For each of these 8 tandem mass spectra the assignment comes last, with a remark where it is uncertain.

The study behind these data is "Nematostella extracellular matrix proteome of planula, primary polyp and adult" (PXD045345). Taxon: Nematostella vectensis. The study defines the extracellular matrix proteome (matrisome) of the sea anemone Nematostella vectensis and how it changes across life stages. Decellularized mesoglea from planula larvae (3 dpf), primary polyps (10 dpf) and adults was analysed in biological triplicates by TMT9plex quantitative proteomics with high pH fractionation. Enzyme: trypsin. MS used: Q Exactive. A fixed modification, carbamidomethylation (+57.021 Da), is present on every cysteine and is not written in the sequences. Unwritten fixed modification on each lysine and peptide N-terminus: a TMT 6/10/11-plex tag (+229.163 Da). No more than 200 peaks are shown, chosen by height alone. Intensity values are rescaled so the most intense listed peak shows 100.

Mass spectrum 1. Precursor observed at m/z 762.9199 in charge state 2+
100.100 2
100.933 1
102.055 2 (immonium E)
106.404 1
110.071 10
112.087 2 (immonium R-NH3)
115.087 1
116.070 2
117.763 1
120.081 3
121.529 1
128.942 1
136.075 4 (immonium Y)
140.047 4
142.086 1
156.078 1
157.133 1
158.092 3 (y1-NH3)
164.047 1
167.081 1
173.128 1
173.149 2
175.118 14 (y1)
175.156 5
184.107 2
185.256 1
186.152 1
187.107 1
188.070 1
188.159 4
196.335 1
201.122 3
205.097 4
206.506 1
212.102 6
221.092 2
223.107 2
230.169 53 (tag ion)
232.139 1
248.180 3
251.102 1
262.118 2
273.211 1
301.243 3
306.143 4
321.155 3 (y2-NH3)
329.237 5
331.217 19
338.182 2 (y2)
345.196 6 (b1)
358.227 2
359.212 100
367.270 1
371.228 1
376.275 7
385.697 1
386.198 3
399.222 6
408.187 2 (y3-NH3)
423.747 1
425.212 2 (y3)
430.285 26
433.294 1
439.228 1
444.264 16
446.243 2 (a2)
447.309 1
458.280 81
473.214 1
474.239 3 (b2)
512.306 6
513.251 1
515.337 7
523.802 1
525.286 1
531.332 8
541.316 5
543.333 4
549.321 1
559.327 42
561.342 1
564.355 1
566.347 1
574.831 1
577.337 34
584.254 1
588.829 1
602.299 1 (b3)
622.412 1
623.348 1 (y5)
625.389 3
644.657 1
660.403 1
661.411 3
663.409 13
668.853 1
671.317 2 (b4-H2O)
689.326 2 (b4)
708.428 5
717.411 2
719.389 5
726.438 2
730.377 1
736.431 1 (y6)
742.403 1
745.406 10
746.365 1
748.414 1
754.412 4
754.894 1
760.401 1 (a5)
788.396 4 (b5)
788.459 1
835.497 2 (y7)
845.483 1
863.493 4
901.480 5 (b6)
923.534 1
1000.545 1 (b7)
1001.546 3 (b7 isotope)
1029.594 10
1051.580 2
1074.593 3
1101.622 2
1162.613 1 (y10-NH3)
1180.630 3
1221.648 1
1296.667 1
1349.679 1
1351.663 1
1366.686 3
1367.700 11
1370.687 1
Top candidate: DEQSVLVVSYR isolated at M+1
Posterior probability: 90%

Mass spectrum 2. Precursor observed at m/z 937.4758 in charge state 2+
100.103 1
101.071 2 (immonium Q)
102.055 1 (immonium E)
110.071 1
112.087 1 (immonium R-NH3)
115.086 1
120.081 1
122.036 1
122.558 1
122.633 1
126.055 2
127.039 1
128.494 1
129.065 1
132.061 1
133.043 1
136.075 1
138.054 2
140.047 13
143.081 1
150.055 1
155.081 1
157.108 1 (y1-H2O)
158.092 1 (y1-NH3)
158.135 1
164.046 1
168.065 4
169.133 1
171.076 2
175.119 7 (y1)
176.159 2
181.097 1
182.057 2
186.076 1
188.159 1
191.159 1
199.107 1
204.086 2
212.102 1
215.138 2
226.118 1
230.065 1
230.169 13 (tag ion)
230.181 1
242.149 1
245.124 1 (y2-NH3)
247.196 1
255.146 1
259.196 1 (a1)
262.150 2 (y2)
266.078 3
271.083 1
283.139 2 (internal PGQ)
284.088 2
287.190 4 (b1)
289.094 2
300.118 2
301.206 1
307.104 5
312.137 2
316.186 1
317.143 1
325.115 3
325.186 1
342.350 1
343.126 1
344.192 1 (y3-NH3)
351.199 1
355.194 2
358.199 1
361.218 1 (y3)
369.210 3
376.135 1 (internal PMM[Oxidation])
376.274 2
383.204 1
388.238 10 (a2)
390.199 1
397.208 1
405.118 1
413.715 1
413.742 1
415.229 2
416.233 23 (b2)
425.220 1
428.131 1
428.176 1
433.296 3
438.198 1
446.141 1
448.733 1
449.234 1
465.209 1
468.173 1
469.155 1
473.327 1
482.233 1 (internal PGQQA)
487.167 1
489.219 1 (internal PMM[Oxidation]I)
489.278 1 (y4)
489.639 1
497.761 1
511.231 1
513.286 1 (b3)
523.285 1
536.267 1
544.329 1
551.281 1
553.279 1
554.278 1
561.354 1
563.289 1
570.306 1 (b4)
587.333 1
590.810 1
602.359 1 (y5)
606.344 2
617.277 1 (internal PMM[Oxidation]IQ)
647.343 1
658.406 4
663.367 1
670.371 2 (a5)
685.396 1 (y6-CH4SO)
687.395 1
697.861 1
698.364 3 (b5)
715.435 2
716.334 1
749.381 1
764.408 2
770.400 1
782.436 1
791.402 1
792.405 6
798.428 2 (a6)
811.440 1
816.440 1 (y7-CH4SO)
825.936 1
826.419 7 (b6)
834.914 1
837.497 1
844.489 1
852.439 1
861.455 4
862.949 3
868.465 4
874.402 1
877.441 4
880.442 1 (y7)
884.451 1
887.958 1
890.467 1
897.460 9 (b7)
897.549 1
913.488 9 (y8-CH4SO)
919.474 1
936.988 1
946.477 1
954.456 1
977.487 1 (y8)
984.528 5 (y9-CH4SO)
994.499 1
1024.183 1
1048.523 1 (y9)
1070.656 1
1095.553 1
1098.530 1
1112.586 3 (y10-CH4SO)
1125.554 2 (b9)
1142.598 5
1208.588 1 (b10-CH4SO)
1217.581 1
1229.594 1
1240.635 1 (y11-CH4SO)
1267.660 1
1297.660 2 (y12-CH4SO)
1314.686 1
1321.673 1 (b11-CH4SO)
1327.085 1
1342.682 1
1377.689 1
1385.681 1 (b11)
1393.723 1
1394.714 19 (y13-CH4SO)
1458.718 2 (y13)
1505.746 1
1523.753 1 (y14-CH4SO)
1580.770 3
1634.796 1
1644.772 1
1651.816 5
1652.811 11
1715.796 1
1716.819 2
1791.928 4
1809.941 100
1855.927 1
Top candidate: GEPGQQAPMM[Oxidation]IQVSR
Posterior probability: 90%
Other contenders: GEPGQQAPM[Oxidation]MIQVSR, probability 10%

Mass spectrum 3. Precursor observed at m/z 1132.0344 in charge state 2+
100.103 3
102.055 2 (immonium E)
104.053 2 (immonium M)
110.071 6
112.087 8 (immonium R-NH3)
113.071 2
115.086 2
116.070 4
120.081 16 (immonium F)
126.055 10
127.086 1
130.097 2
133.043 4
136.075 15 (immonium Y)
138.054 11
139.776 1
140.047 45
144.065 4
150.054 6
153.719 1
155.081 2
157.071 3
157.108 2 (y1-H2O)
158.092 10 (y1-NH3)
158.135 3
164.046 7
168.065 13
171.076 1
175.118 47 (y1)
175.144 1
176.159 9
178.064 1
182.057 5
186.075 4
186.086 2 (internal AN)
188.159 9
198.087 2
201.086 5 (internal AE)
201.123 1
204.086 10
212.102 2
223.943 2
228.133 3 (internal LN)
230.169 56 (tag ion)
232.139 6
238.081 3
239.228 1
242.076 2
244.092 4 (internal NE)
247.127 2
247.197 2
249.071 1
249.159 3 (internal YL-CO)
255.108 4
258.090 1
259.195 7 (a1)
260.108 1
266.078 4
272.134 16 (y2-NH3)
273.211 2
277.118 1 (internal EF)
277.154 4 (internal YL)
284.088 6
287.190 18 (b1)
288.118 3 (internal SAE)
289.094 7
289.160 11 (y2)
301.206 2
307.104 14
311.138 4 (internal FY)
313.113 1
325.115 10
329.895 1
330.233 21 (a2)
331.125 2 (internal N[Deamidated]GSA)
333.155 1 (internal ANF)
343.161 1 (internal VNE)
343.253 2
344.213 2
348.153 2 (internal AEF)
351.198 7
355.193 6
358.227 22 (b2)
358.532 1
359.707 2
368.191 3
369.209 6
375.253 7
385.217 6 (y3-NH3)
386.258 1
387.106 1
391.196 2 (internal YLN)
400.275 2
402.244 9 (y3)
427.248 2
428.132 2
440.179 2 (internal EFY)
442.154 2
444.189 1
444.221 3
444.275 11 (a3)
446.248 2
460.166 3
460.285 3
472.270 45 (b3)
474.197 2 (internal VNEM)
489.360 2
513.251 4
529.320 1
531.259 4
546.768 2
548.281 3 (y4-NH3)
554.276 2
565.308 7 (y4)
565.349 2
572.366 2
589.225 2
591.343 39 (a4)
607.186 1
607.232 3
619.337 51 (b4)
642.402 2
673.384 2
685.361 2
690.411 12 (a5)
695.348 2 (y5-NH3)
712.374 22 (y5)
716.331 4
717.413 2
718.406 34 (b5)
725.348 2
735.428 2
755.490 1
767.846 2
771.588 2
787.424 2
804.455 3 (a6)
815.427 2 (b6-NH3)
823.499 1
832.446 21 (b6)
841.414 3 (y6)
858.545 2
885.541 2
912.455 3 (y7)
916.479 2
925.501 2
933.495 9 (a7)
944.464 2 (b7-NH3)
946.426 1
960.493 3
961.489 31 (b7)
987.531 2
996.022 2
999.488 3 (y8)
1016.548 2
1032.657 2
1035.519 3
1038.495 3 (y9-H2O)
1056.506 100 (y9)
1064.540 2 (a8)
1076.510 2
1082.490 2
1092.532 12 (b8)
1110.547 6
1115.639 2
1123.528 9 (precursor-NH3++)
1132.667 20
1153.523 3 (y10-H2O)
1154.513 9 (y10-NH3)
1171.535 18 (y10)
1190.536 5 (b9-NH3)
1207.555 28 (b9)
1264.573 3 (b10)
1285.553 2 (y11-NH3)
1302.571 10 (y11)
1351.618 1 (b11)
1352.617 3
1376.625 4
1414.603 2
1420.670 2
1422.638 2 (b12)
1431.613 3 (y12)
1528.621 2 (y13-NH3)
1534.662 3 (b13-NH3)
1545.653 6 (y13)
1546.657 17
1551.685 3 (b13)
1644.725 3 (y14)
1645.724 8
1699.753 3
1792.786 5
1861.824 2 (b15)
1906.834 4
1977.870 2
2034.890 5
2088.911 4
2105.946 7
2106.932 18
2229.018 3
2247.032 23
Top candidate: GANFVNEMN[Deamidated]GSAEFYLNR
Posterior probability: 99%

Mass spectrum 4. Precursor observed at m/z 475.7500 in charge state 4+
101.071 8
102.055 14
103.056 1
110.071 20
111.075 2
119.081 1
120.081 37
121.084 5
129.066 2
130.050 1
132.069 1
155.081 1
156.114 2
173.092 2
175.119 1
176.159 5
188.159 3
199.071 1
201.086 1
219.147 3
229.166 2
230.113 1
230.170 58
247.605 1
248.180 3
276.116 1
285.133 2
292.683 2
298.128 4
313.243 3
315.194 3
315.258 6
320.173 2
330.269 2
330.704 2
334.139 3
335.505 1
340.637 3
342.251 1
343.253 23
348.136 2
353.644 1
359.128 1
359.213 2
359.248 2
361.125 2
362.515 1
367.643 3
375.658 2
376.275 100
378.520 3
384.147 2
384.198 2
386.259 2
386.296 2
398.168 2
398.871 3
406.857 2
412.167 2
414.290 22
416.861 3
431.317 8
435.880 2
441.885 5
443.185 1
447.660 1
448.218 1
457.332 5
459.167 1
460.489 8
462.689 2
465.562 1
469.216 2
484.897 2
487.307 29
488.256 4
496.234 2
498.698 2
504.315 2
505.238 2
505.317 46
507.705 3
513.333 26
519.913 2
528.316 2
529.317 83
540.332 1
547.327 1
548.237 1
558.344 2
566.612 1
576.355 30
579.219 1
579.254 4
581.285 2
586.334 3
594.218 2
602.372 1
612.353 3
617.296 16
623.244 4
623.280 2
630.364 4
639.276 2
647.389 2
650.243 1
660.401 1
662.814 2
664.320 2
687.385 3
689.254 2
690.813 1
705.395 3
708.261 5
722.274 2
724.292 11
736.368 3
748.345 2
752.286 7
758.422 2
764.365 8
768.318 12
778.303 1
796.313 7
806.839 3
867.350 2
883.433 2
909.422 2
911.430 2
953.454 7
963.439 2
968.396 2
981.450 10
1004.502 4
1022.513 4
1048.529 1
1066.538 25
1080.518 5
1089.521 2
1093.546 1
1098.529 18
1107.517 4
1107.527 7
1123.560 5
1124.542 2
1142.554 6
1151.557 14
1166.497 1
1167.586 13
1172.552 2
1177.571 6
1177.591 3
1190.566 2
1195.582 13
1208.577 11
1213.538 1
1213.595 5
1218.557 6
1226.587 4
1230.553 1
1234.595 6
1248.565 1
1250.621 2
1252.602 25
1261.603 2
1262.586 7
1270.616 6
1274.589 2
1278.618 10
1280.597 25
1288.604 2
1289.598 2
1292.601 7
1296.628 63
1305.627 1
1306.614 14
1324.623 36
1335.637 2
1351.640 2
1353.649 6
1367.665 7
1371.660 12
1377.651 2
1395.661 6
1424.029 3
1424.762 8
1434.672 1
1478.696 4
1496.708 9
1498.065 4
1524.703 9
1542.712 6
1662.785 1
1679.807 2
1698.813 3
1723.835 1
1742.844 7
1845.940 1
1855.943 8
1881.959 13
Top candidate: no peptide assigned

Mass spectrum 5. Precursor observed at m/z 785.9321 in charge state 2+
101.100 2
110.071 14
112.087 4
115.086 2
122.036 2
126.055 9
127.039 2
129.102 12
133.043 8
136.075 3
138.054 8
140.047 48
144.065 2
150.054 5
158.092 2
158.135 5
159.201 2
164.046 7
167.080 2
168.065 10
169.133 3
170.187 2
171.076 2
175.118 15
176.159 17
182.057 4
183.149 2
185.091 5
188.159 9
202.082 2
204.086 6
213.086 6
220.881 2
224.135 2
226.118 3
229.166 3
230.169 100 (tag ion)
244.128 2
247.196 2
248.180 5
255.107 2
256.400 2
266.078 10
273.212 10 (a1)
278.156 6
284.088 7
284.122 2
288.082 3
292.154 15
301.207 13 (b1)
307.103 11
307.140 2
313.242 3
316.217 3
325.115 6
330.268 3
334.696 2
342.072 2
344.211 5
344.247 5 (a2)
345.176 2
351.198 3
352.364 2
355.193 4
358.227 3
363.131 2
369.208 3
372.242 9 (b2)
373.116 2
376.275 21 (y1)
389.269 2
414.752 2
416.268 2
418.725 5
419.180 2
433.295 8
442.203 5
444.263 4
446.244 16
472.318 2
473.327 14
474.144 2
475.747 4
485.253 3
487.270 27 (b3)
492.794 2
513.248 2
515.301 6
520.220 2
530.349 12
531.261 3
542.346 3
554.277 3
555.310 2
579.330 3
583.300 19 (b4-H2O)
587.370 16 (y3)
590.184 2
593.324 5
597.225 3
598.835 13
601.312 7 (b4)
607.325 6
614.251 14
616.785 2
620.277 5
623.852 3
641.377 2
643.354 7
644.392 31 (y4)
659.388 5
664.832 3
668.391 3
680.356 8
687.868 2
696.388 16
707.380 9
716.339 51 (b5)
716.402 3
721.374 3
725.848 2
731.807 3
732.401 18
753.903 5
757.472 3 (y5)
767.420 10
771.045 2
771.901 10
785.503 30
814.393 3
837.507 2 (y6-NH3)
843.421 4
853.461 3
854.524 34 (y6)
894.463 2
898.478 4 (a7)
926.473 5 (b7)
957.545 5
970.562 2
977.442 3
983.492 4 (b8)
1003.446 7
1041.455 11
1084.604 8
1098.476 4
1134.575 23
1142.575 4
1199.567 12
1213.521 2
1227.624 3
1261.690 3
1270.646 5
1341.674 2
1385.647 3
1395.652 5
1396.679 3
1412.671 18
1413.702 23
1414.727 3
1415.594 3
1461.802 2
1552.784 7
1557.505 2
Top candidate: AADNDPIGPNK isolated at M+1
Posterior probability: 90%

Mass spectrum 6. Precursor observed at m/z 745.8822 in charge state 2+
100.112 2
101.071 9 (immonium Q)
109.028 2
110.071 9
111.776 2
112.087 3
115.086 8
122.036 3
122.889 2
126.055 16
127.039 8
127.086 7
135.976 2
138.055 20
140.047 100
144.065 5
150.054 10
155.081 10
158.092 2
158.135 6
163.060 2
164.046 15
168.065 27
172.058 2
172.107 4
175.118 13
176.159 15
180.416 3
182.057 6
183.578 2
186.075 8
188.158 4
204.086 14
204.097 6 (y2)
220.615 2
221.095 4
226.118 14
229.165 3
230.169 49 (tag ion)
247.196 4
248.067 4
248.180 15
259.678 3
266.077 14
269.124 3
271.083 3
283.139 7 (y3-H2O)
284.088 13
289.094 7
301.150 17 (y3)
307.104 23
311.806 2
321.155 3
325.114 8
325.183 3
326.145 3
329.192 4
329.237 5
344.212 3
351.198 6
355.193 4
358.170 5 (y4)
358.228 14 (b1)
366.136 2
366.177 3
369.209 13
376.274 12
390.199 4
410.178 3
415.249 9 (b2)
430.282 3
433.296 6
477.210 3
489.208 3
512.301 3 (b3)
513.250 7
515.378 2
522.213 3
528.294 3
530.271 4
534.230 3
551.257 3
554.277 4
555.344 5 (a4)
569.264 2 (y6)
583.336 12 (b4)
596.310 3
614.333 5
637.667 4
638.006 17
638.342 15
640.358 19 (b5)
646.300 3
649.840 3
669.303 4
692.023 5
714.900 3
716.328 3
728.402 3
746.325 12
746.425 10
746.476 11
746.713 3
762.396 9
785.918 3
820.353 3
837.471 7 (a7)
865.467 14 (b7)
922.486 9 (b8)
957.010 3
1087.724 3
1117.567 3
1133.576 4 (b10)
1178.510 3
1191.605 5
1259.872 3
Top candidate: QGPAGPQGPNGPQG
Posterior probability: 90%

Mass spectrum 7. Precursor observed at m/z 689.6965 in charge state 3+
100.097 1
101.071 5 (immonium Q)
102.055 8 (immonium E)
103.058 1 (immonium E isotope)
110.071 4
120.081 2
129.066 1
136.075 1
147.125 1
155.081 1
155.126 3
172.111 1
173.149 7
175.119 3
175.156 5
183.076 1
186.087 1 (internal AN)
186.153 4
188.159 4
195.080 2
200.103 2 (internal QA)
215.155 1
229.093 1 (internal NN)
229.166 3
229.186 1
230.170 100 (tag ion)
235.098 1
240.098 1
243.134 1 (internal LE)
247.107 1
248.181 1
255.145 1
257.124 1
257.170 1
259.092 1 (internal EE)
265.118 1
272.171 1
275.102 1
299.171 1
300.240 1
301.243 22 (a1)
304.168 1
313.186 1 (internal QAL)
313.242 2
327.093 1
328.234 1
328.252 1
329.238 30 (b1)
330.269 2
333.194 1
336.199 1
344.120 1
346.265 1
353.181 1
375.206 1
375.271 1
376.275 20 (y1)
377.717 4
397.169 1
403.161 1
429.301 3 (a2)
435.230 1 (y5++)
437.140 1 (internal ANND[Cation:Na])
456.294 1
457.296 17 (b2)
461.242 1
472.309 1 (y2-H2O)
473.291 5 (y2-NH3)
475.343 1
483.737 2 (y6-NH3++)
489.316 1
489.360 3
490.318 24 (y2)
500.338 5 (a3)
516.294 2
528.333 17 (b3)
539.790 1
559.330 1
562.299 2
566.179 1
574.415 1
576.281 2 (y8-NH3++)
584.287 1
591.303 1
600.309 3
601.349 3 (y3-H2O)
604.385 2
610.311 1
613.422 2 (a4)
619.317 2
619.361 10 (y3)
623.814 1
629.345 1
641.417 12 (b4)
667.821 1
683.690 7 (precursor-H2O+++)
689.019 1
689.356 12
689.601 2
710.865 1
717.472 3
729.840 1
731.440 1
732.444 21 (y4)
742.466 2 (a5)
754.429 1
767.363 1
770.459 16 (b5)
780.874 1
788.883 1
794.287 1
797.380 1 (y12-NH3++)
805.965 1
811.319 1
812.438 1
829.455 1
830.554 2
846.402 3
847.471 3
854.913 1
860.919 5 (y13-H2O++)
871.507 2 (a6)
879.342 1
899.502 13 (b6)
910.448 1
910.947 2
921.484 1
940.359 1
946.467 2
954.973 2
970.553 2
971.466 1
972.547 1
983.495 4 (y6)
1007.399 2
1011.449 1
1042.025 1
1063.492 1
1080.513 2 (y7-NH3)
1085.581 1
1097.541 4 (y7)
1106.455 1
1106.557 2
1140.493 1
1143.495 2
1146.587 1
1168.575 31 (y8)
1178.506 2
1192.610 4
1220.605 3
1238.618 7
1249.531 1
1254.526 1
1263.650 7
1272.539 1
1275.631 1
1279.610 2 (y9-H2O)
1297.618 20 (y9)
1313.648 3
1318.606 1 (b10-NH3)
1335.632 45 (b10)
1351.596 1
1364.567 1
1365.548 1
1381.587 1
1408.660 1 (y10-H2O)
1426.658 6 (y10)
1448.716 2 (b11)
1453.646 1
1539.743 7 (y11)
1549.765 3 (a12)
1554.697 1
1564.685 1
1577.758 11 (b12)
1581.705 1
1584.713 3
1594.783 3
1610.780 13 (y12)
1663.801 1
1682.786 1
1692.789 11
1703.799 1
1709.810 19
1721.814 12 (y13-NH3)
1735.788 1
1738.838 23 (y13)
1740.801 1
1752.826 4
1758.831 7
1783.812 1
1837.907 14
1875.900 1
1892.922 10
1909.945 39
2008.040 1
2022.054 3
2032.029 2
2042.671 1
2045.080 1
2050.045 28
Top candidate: VQALEEANNDLENK with a sodium ion in place of a proton (+21.982 Da) (unlocalised)
Posterior probability: 90%

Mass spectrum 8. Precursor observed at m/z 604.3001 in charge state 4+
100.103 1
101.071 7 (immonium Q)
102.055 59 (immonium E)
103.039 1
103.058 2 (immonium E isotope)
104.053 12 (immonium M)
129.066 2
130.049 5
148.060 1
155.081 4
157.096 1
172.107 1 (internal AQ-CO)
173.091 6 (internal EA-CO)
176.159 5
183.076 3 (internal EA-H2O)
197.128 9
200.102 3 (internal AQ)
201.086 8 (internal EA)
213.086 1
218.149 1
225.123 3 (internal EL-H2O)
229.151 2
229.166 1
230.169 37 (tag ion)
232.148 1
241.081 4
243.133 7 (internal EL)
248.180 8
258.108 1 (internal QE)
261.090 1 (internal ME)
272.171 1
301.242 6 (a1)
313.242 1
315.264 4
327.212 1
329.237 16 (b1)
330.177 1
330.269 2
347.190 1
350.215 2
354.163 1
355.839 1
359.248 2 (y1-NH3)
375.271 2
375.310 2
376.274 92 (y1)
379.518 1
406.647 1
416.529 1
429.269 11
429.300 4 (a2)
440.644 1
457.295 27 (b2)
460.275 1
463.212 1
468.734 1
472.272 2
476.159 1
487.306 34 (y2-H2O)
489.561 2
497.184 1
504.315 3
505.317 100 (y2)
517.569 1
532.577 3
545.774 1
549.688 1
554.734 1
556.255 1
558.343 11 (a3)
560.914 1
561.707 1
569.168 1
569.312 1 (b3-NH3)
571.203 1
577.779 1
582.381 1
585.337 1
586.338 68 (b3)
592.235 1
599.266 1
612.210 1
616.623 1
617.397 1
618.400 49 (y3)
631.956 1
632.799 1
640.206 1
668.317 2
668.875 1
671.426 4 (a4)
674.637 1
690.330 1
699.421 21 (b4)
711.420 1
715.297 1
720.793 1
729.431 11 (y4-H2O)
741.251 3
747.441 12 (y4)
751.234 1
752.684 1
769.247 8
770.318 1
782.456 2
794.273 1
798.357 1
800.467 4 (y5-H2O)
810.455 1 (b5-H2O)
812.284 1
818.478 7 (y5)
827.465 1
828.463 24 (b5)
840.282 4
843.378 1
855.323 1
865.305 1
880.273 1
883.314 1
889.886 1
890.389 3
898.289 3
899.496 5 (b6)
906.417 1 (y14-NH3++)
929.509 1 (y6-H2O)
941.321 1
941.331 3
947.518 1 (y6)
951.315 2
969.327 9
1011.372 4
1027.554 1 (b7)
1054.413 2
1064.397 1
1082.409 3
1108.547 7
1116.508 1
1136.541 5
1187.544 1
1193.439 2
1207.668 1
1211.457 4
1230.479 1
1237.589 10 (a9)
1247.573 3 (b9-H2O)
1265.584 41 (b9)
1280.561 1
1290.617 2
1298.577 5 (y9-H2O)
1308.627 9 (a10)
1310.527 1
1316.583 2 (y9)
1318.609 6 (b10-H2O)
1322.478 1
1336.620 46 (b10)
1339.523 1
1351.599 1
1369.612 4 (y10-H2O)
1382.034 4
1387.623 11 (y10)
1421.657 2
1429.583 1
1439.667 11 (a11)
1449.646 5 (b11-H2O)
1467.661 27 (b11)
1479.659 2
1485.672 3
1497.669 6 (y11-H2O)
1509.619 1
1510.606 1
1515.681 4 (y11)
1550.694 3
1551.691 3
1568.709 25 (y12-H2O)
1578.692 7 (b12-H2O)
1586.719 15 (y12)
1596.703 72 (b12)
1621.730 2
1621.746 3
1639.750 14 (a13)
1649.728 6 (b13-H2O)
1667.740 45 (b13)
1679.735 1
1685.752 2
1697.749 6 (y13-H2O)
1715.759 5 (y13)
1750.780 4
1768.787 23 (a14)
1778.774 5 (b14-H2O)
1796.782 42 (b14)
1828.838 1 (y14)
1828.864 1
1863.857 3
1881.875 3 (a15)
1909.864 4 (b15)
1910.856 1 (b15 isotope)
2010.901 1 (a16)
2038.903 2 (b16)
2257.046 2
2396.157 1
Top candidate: VQELEAQAEAMEAELEK and a calcium ion in place of two protons (+37.947 Da), position not fixed by the fragments
Posterior probability: 90%